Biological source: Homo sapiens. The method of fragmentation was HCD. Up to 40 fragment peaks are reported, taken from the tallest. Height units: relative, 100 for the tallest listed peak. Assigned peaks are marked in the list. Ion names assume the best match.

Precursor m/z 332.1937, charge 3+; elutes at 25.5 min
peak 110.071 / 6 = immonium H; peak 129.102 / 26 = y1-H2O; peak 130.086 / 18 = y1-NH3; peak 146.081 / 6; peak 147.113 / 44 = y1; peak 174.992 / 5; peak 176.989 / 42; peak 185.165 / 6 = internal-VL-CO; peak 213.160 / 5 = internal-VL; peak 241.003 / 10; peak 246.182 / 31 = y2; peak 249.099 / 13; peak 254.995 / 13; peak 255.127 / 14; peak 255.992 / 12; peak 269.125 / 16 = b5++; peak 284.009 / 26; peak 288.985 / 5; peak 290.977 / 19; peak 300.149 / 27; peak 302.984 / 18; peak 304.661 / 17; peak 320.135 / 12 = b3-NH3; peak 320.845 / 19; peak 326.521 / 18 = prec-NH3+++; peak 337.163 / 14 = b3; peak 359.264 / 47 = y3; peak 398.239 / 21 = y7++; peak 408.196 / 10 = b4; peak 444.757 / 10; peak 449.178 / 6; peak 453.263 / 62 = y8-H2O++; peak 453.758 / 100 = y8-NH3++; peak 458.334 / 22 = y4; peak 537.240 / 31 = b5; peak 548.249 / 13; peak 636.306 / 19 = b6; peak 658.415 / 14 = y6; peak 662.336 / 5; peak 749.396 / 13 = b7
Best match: AQHAEVLVK (very strong, 99%)
Mods: none | Elemental formula: C44H75N13O13 | Monoisotopic mass: 993.5607 Da | Precursor error: -1.5 ppm | Source protein: Histone-arginine methyltransferase CARM1 (CARM1, Q86X55) | Position in protein: 219-227 | Measured neutral mass: 993.559 Da